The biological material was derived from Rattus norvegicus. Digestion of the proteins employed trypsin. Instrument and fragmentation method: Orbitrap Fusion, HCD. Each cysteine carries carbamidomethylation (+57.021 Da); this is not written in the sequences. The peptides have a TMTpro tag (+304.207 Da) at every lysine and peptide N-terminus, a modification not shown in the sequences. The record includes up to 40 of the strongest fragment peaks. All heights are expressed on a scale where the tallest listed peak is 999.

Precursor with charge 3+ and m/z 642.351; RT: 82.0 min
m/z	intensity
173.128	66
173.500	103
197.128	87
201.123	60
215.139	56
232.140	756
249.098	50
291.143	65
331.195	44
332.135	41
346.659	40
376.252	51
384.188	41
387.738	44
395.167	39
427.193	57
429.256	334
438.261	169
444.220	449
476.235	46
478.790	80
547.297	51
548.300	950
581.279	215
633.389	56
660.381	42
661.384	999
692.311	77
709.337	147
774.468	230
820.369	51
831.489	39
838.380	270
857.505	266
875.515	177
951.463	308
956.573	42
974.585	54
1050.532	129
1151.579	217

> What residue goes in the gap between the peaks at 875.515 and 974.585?
The step is 99.070; valine (V) has residue mass 99.068 and matches it.

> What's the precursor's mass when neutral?
The m/z less the proton mass (1.00728), all multiplied by 3, is 1924.031 Da.

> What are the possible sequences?
AGDIITVLEQHPDGR - almost certain, 99%

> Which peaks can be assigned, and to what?
173.13 is internal TV-CO | 197.13 is internal IT-H2O | 201.12 is internal TV | 215.14 is internal IT | 232.14 is y_2 | 291.14 is y_5++ | 346.66 is y_6-NH3++ | 376.25 is b_1 | 395.17 is internal EQH | 427.19 is y_4-NH3 | 444.22 is y_4 | 476.24 is y_8++ | 548.30 is b_3 | 581.28 is y_5 | 633.39 is a_4 | 661.38 is b_4 | 692.31 is y_6-NH3 | 709.34 is y_6 | 774.47 is b_5 | 820.37 is y_7-H2O | 838.38 is y_7 | 857.51 is b_6-H2O | 875.52 is b_6 | 951.46 is y_8 | 956.57 is b_7-H2O | 974.59 is b_7 | 1050.53 is y_9 | 1151.58 is y_10

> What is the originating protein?
Caskin-1 (Caskin1, Q8VHK2), residues 305 to 319.

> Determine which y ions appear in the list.
y2, y4, y5, y6, y7, y8, y9 and y10.

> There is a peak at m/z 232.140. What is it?
m/z 232.140 represents y_2, namely the last 2 residues (GR), charge 1+.